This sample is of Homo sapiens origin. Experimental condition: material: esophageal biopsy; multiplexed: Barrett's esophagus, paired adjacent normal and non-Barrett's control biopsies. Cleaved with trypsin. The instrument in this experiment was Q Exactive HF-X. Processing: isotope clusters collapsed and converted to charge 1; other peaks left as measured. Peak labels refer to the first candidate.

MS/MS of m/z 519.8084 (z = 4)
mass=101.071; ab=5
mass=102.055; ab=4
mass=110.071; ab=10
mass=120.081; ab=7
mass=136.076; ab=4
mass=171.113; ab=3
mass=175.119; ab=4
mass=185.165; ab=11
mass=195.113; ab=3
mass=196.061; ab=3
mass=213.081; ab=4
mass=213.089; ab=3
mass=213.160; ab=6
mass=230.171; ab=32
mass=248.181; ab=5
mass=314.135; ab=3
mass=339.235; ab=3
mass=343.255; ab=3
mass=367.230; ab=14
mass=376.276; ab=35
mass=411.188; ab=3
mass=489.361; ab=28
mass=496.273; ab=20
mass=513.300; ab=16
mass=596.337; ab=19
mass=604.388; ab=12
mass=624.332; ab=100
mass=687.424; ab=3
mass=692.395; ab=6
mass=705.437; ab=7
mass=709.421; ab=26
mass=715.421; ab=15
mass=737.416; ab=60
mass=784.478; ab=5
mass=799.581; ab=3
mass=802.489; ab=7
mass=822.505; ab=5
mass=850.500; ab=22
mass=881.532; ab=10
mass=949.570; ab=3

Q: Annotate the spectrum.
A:
mz,ion
624.33,b3
737.42,b4
376.28,y1
230.17,cleaved tag
489.36,y2
709.42,a4
850.50,b5
496.27,b2
596.34,a3
367.23,b1
604.39,y3
185.17,internal LV-CO
110.07,Imm-H
881.53,y6-H2O
705.44,y4
802.49,y5
213.16,internal LV
822.51,a5
784.48,y5-H2O
101.07,Imm-Q
102.06,Imm-E
213.09,internal DP
195.11,internal PP
339.24,a1
949.57,b6
687.42,y4-H2O
314.14,internal PTD
411.19,internal DPPT

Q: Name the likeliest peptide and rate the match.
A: [TMT6plex]-HEQILVLDPPTDLK[TMT6plex]
Confidence in the match: 99%

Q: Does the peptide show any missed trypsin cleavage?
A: No.

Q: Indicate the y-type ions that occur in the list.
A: y1, y2, y3, y4 and y5.

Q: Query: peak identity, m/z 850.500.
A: The m/z 850.500 peak is b5, meaning the first 5 residues (HEQIL), charge 1+.

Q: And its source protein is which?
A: Vesicle-associated membrane protein-associated protein A (VAPA, Q9P0L0), residues 11 to 24.